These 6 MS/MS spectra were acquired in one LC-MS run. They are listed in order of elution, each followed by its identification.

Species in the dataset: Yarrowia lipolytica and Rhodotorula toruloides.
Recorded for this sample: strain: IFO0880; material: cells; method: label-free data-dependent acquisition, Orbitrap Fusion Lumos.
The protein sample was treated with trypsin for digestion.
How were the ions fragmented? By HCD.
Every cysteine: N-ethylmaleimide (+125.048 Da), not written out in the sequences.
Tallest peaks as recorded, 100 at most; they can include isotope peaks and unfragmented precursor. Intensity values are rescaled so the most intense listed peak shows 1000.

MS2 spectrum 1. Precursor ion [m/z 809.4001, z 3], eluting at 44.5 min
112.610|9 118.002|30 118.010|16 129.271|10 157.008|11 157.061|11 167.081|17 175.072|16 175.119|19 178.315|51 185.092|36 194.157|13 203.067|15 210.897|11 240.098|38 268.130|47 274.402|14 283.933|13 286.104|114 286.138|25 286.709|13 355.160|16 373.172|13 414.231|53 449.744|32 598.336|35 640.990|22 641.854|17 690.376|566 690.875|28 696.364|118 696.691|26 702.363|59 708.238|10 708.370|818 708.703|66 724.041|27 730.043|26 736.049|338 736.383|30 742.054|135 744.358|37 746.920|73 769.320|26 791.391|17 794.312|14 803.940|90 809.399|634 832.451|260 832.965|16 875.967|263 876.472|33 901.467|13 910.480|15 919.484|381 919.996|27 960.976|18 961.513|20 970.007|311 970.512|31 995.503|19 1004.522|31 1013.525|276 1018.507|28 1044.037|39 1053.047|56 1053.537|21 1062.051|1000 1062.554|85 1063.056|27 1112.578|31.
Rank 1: DSTPSTSSGNIPSPSLAPSQPSRR
Conf.: 0.99
Other contenders: none in contention
Chemical formula: C99H164N32O39 | Precursor mass error: -2.0 ppm | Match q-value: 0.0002 | Neutral mass: 2425.178 Da
Explained peaks: PS-H2O internal at 167.081 | a2 at 175.072 | y1 at 175.119 | PS internal at 185.092 | b2 at 203.067 | b3-H2O at 286.104 | STPS internal at 373.172 | y7++ at 414.231 | y8++ at 449.744 | y11++ at 598.336 | y12++ at 641.854 | y13++ at 690.376 | y13++ isotope at 690.875 | y21+++ at 708.370 | y21+++ isotope at 708.703 | y22+++ at 742.054 | y14++ at 746.920 | y15++ at 803.940 | y16++ at 832.451 | y17++ at 875.967 | y17++ isotope at 876.472 | y18-H2O++ at 910.480 | y18++ at 919.484 | y19++ at 970.007 | y19++ isotope at 970.512 | y20-H2O++ at 1004.522 | y20++ at 1013.525 | y21-H2O++ at 1053.047 | y21++ at 1062.051 | y21++ isotope at 1062.554 | y21++ 2nd isotope at 1063.056 | y22++ at 1112.578

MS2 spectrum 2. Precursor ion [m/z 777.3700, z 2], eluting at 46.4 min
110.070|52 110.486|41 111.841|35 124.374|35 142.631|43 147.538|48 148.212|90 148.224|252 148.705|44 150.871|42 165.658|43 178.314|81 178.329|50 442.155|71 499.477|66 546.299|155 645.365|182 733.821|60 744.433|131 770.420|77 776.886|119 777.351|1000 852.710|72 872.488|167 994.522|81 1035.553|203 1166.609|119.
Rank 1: SNGEMYQVVGTAAAR
Conf.: 0.90
Other contenders: none in contention
Chemical formula: C64H104N20O23S | Precursor mass error: -3.2 ppm | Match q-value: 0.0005 | Neutral mass: 1552.725 Da
Explained peaks: y6 at 546.299 | y7 at 645.365 | y8 at 744.433 | y9 at 872.488 | y10 at 1035.553 | y11 at 1166.609

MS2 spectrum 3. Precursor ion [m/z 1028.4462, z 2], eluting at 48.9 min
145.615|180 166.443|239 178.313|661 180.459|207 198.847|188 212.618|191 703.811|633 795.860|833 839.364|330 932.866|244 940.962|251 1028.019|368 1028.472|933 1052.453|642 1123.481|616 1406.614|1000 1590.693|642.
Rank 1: SSGFSPSPWAGSDTESSANGK
Conf.: 0.90
Other contenders: none in contention
Chemical formula: C86H126N24O35 | Precursor mass error: -1.9 ppm | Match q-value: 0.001 | Neutral mass: 2054.878 Da
Explained peaks: y14++ at 703.811 | y16++ at 795.860 | y17++ at 839.364 | y11 at 1052.453 | y12 at 1123.481 | y14 at 1406.614 | y16 at 1590.693

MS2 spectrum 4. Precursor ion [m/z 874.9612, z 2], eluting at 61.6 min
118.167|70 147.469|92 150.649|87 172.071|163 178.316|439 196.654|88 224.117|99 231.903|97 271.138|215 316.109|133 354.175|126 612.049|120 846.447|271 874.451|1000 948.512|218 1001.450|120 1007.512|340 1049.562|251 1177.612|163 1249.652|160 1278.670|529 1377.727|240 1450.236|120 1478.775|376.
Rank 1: NGVTVTQTWTTSNVLK
Conf.: 0.90
Other contenders: none in contention
Chemical formula: C76H125N21O26 | Precursor mass error: -1.5 ppm | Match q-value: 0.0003 | Neutral mass: 1747.908 Da
Explained peaks: b2 at 172.071 | b3 at 271.138 | b4-H2O at 354.175 | y8 at 948.512 | y9 at 1049.562 | y10 at 1177.612 | y11 at 1278.670 | y12 at 1377.727 | y13 at 1478.775

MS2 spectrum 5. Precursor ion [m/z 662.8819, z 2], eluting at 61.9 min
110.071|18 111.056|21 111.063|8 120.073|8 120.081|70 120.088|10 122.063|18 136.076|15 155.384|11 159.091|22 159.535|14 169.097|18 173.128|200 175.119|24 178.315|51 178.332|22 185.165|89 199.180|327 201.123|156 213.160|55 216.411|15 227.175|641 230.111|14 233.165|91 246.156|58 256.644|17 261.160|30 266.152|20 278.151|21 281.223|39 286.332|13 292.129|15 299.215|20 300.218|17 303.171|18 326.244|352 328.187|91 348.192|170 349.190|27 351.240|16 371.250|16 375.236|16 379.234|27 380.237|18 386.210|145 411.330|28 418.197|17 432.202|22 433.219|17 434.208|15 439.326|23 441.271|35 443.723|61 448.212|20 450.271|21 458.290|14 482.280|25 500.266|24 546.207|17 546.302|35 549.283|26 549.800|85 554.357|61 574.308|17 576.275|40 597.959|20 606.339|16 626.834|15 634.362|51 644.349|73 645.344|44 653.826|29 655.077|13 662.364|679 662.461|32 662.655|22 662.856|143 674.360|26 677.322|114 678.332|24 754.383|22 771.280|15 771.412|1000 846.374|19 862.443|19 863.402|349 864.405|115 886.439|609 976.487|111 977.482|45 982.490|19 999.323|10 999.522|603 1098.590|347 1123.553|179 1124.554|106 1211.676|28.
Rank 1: LLVIDPQNGSLR
Conf.: 0.99
Other contenders: none in contention
Chemical formula: C58H101N17O18 | Precursor mass error: -1.4 ppm | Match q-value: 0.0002 | Neutral mass: 1323.749 Da
Explained peaks: SL-CO internal at 173.128 | y1 at 175.119 | LV-CO internal at 185.165 | a2 at 199.180 | SL internal at 201.123 | LV internal at 213.160 | b2 at 227.175 | b3 at 326.244 | VID internal at 328.187 | y3 at 375.236 | y7++ at 386.210 | a4 at 411.330 | b4 at 439.326 | LVID internal at 441.271 | y8++ at 443.723 | y9++ at 500.266 | y5 at 546.302 | y10++ at 549.800 | b5 at 554.357 | y11++ at 606.339 | y6 at 674.360 | y7-NH3 at 754.383 | y7 at 771.412 | y8 at 886.439 | y9-NH3 at 982.490 | y9 at 999.522 | y10 at 1098.590 | y11 at 1211.676

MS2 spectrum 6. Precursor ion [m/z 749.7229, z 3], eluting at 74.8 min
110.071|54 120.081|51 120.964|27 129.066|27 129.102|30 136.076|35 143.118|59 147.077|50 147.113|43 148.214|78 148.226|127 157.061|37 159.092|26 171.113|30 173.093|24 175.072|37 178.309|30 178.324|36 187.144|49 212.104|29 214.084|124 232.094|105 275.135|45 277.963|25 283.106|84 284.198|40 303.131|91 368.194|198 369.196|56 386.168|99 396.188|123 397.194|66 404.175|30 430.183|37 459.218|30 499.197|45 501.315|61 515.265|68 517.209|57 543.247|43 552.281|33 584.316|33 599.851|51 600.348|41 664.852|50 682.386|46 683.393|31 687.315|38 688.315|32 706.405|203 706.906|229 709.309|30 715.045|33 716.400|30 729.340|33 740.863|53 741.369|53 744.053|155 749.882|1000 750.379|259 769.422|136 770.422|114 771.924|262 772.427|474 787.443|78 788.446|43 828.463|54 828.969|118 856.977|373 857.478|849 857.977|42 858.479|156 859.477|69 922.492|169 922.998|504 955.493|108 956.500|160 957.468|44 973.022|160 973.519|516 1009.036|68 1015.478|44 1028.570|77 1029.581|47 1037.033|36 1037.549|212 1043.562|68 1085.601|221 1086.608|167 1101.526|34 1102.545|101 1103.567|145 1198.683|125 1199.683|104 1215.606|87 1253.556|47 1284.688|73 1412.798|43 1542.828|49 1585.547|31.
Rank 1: SSGATMGIMGGVLGGIAANTPTRK
Conf.: 0.99
Other contenders: none in contention
Chemical formula: C93H163N29O31S2 | Precursor mass error: -1.9 ppm | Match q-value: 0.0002 | Neutral mass: 2246.147 Da
Explained peaks: y1-H2O at 129.102 | a2 at 147.077 | y1 at 147.113 | b2-H2O at 157.061 | b2 at 175.072 | b3-H2O at 214.084 | b3 at 232.094 | a4 at 275.135 | b4 at 303.131 | b5-H2O at 386.168 | b5 at 404.175 | y4 at 501.315 | b6-H2O at 517.209 | y12++ at 599.851 | y12++ isotope at 600.348 | b8-H2O at 687.315 | b8-H2O isotope at 688.315 | y15++ at 706.405 | y15++ isotope at 706.906 | y6 at 716.400 | p-NH3+++ at 744.053 | y7-H2O at 769.422 | y7-H2O isotope at 770.422 | y16++ at 771.924 | y16++ isotope at 772.427 | y7 at 787.443 | y7 isotope at 788.446 | y17++ at 828.463 | y18++ at 856.977 | y19++ at 922.492 | y20++ at 973.022 | y10 at 1028.570 | y10 isotope at 1029.581 | y22++ at 1037.033 | y11 at 1085.601 | y11 isotope at 1086.608 | y12 at 1198.683 | y12 isotope at 1199.683 | y16 at 1542.828